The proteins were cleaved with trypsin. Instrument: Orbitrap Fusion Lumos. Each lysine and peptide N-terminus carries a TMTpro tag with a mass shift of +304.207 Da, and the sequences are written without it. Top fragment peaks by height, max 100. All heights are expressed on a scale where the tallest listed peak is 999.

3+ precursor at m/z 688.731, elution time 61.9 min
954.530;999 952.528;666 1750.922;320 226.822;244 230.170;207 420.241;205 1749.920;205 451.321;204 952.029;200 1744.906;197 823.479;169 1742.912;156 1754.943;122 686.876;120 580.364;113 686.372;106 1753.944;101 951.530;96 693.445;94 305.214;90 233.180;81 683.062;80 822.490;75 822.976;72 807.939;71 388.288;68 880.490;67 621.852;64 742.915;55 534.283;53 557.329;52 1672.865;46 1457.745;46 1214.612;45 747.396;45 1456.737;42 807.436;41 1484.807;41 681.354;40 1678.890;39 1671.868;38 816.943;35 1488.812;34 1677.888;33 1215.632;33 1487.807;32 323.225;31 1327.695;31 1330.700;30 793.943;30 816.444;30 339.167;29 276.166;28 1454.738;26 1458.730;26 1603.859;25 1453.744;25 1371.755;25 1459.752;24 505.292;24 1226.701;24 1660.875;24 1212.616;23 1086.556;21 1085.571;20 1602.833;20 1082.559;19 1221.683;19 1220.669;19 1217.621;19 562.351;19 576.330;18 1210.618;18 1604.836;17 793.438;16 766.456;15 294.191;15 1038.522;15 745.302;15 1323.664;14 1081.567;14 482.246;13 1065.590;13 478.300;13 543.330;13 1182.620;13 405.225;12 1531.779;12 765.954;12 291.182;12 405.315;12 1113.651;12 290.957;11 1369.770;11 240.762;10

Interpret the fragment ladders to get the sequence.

Charge 3+ and m/z 688.731 put the neutral mass of the precursor at 2063.171 Da.

y series, C-terminal residue first, counted from water plus a proton (19.018):
y1 451.321: +432.303 = K(+304.21)
y2 580.364: +129.043 = E
y3 693.445: +113.081 = L/I
y4 822.490: +129.045 = E
y5 951.530: +129.040 = E
Going from the last y ion to the whole peptide (MH+): 1112.65 = residues not identified by this step

b series, N-terminal residue first, counted from a proton (1.007):
b1 420.241: +419.234 = D with the terminal +304.21
b2 534.283: +114.042 = N
b3 681.354: +147.071 = F
b4 1113.651: +432.297 = K(+304.21)
b? 1484.807: +371.156 = residues not identified by this step
Step from the last b ion to MH+ less water: 561.36 = maybe E + K(+304.21); order not shown

Match = DNFKEELEK, mass (calc.) = 2063.172 Da. The masses do not tell L from I, so that choice is not read from the ladders.

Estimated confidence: 99%
Matched peaks: 305.214 [tag ion] | 420.241 [b1] | 451.321 [y1] | 534.283 [b2] | 557.329 [b4(2+)] | 562.351 [y2-H2O] | 580.364 [y2] | 621.852 [b5(2+)] | 681.354 [b3] | 683.062 [p-NH3(3+)] | 686.372 [b6(2+)] | 686.876 [b6(2+) 13C] | 693.445 [y3] | 742.915 [b7(2+)] | 765.954 [y7(2+)] | 766.456 [y7(2+) 13C] | 807.436 [b8(2+)] | 807.939 [b8(2+) 13C] | 822.490 [y4] | 822.976 [y8(2+)] | 951.530 [y5] | 1113.651 [b4] | 1484.807 [b7]